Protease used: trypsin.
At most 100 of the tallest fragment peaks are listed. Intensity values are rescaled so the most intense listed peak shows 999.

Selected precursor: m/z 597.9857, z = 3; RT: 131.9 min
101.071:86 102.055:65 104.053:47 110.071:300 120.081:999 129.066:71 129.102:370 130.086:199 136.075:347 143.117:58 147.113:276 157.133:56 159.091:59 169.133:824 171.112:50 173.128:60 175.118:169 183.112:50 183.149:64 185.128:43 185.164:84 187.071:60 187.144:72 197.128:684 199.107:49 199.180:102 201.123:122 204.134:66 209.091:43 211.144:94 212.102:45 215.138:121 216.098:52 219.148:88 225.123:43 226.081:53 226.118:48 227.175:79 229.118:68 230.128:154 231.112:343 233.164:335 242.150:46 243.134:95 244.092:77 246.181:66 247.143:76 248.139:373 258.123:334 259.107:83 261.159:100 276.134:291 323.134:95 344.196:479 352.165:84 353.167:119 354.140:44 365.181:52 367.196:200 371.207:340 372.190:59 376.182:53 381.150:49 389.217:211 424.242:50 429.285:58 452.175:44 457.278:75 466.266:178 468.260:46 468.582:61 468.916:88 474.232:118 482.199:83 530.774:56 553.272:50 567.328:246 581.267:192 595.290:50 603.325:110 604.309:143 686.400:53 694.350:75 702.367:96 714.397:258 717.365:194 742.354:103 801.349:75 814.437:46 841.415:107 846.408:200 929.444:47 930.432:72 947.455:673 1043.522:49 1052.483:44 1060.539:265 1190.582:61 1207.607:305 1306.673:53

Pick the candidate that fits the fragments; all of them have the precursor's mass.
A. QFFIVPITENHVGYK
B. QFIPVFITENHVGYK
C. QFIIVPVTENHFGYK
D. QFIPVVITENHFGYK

QFIPVFITENHVGYK (B). Matched b and y ions by option: 11 for A, 16 for B, 5 for C and 8 for D.

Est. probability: 99%
Labelled peaks: [(101.07, "a1"), (102.06, "imm E"), (110.07, "imm H"), (120.08, "imm F"), (129.10, "y1-18"), (130.09, "y1-17"), (136.08, "imm Y"), (147.11, "y1"), (169.13, "internal PV-28"), (183.15, "internal IP-28"), (187.14, "internal IT-28"), (197.13, "internal PV"), (211.14, "internal IP"), (215.14, "internal IT"), (216.10, "internal EN-28"), (219.15, "internal VF-28"), (225.12, "y4-17^2"), (226.08, "internal EN-18"), (233.16, "internal FI-28"), (244.09, "internal EN"), (247.14, "internal VF"), (248.14, "a2"), (258.12, "b2-18"), (259.11, "b2-17"), (261.16, "internal FI"), (276.13, "b2"), (344.20, "internal PVF"), (367.20, "y3"), (371.21, "b3-18"), (372.19, "b3-17"), (381.15, "internal ENH"), (389.22, "b3"), (457.28, "internal FIPV"), (466.27, "y4"), (468.26, "b4-18"), (468.58, "y12^3"), (468.92, "y12^3 M+1"), (474.23, "y8^2"), (482.20, "internal TENH"), (530.77, "y9^2"), (567.33, "b5-18"), (603.33, "y5"), (604.31, "y10^2"), (702.37, "y12^2"), (714.40, "b6-18"), (717.37, "y6"), (846.41, "y7"), (929.44, "y8-18"), (930.43, "y8-17"), (947.46, "y8"), (1043.52, "y9-17"), (1060.54, "y9"), (1190.58, "y10-17"), (1207.61, "y10"), (1306.67, "y11")]